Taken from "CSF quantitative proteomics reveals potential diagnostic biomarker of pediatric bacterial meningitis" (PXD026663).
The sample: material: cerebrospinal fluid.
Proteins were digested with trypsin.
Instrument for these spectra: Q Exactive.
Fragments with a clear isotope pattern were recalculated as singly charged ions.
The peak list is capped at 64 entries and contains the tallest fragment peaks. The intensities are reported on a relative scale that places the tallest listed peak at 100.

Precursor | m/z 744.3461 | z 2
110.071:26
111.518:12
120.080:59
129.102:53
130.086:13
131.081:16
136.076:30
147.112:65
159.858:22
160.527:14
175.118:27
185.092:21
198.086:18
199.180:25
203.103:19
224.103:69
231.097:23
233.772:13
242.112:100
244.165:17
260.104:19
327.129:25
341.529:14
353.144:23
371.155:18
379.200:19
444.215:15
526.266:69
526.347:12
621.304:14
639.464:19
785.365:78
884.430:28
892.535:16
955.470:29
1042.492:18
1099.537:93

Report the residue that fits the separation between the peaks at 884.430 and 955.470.
Taking the difference yields 71.040, in agreement with alanine (A), residue mass 71.037.

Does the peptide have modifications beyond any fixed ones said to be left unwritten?
Yes. To report: carbamidomethylation on C9.

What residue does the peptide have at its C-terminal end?
Lysine, symbol K.

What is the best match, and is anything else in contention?
GTTEGSAVC[Carbamidomethyl]VFTMK
Match confidence: confident

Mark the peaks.
m/z 120.080: F immonium
m/z 129.102: y1-H2O
m/z 130.086: y1-NH3
m/z 131.081: a2
m/z 147.112: y1
m/z 185.092: int TT-H2O
m/z 203.103: int TT
m/z 231.097: int TE
m/z 242.112: b3-H2O
m/z 260.104: int VC[Carbamidomethyl]
m/z 371.155: b4-H2O
m/z 379.200: y3
m/z 526.266: y4
m/z 785.365: y6
m/z 884.430: y7
m/z 955.470: y8
m/z 1042.492: y9
m/z 1099.537: y10